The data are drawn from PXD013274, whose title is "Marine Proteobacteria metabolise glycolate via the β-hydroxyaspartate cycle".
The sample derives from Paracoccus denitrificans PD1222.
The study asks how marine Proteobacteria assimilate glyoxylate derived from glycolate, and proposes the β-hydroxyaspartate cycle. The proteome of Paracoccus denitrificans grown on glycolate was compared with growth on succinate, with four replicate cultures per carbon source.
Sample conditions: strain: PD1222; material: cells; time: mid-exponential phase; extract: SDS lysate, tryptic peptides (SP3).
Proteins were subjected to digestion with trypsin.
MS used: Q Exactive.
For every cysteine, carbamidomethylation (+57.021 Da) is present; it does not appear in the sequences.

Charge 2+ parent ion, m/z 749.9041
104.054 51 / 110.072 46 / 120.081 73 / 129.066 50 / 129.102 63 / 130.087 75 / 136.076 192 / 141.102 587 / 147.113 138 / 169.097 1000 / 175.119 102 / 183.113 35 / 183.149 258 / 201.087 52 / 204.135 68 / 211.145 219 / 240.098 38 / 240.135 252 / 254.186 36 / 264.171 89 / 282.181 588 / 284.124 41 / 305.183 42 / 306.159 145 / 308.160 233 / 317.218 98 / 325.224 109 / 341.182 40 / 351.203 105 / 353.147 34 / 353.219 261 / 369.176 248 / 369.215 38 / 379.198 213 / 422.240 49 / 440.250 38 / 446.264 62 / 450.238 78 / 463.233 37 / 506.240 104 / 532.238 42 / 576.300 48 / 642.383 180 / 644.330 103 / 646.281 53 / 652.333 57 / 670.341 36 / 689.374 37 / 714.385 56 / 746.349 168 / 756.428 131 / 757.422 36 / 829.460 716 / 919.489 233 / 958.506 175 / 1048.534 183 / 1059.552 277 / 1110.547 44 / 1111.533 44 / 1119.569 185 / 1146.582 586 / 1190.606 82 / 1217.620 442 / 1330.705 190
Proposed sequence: APLASTEPLIAEMR - 0.99
PTMs: none
Formula: C65H111N17O21S
Error: +5.0 ppm
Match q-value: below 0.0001
Protein match: Squalene/phytoene synthase (Pden_4061, A1B9D3)
Organism: Paracoccus denitrificans
Fragment assignments: 175.12 y1; 306.16 y2; 506.24 y4; 829.46 y7; 958.51 y8; 1059.55 y9; 1146.58 y10; 1217.62 y11; 1330.71 y12; 714.39 y13(2+); 169.10 b2; 282.18 b3; 353.22 b4; 440.25 b5; 670.34 b7; 264.17 b3-H2O; 422.24 b5-H2O; 652.33 b7-H2O; 141.10 a2; 254.19 a3; 325.22 a4; 183.15 int PL-CO; 201.09 int AE; 211.15 int PL; 369.22 int PLAS; 104.05 immonium M